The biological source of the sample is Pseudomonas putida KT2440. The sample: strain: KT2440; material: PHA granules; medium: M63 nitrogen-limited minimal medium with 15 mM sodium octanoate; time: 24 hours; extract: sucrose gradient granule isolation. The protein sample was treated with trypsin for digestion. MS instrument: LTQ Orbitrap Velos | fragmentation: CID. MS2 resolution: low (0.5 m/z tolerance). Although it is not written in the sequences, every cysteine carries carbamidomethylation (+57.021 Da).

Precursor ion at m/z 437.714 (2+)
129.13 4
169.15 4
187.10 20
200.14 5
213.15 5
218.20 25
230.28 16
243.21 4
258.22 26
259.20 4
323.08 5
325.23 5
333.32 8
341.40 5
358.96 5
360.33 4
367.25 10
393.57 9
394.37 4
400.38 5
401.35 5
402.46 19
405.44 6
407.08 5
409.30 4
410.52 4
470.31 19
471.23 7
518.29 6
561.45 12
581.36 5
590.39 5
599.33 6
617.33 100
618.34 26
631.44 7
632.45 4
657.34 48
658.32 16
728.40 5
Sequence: AWFHDAK (prob. 99%)
Matched intensity: 68%
Bond coverage: 6 of 6
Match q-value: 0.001
From protein: Poly(3-hydroxyalkanoate) polymerase 2 (phaC-II, Q88D23)
Residues: 507-513
Protein's organism: Pseudomonas putida
Assignments:
129.13,y1-H2O
200.14,y2-H2O
218.20,y2
230.28,a2
258.22,b2
333.32,y3
402.46,y6^2+
470.31,y4
471.23,y4 iso1
599.33,y5-H2O
617.33,y5
618.34,y5 iso1
657.34,b5
658.32,b5 iso1
728.40,b6